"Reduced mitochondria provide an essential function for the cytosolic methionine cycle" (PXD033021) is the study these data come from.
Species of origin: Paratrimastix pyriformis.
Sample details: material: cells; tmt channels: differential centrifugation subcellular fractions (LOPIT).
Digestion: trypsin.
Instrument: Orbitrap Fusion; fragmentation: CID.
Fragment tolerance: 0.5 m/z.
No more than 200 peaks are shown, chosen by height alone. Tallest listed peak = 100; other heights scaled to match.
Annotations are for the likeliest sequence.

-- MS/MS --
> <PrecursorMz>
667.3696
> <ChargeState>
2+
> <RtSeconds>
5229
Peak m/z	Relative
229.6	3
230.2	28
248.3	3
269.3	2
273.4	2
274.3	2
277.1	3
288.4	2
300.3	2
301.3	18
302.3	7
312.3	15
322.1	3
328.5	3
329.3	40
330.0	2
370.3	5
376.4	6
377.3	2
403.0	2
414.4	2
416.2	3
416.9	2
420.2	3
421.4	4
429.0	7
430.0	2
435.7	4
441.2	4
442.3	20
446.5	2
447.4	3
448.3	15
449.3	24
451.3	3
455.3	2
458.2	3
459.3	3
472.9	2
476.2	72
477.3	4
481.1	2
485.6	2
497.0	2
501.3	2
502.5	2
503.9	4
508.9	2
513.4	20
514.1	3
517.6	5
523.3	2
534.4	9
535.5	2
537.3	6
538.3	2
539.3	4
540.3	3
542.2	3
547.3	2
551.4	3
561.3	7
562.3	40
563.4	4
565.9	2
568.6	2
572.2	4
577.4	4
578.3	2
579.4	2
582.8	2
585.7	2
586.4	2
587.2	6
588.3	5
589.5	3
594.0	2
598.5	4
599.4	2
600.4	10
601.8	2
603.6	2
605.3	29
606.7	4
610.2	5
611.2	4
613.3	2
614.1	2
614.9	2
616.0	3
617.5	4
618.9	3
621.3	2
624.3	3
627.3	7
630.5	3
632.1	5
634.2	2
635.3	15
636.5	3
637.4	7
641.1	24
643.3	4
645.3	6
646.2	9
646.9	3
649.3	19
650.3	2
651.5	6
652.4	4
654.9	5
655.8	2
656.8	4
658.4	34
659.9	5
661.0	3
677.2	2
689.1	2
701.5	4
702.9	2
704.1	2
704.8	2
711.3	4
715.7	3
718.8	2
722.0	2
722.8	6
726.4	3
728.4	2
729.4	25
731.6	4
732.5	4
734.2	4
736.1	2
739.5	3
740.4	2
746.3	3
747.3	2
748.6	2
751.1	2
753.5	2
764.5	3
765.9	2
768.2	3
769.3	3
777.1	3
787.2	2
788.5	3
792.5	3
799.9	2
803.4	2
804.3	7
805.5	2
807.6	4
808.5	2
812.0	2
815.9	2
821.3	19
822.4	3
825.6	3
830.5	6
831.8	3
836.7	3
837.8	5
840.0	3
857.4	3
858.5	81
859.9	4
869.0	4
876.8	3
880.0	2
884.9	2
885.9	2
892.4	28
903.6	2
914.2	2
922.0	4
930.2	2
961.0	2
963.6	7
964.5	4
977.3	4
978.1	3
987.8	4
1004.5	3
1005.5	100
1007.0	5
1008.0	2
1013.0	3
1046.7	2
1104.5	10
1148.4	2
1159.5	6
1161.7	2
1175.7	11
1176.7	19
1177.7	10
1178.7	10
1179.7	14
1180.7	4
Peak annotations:
- 301.3: a1
- 329.3: b1 or y3
- 414.4: a2
- 442.3: b2
- 476.2: y4
- 477.3: y4 isotope
- 513.4: b3
- 600.4: b4
- 605.3: y5
- 658.4: precursor-H2O++
- 729.4: b5
- 803.4: y7-H2O
- 821.3: y7
- 822.4: y7 isotope
- 858.5: b6
- 892.4: y8
- 1005.5: y9
- 1159.5: b9
Match: (+229.16)-VLASEEFPGR - very strong, 99%
Chemical formula: C57[13C]4H97N14[15N]O18
Calculated monoisotopic mass: 1332.7241 Da
Bond coverage: 7 of 9
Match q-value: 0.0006
Taxon: Paratrimastix pyriformis
Observed mass: 1332.725 Da
Stretches of unproven order: F7-G9